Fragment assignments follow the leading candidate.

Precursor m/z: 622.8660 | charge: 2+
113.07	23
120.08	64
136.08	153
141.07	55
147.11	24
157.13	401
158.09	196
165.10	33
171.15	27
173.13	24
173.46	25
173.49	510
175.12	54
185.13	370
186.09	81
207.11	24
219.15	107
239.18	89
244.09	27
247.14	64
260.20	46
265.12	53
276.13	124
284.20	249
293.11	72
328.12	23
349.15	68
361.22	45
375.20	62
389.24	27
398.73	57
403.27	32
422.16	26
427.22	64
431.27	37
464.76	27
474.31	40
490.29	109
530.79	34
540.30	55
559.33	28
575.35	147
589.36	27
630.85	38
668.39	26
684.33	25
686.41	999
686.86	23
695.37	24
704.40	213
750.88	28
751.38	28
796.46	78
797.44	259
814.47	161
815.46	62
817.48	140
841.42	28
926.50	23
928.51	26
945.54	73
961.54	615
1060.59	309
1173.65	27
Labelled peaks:
147.11 → y1
260.20 → y2
389.24 → y3
490.29 → y4
589.36 → y5
686.41 → y6
814.47 → y7
961.54 → y8
185.13 → b2
284.20 → b3
431.27 → b4
559.33 → b5
796.46 → y7-H2O
797.44 → y7-NH3
398.73 → y7-H2O^2+
157.13 → a2
403.27 → a4
219.15 → internal VF-CO
247.14 → internal VF
276.13 → internal FQ
375.20 → internal VFQ
427.22 → internal PVTE
540.30 → internal PVTEL
120.08 → imm F
Putative peptide: ALVFQPVTELK
Probability: 0.99
Modifications: none
Molecular formula: C59H97N13O16
Monoisotopic mass: 1243.7176 Da
Backbone bonds with an ion: 9 of 10
Neutral mass: 1243.717 Da
Order not shown by the fragments: A1-L2

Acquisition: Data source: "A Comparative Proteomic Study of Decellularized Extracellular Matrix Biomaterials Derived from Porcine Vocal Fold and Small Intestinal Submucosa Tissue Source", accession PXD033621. The sample is from Sus scrofa. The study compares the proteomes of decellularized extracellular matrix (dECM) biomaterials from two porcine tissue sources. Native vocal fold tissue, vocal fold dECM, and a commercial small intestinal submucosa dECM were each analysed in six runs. Sample details: material: vocal fold; treatment: native (not decellularized). For digestion, trypsin was used. What were the spectra measured on? Orbitrap Fusion.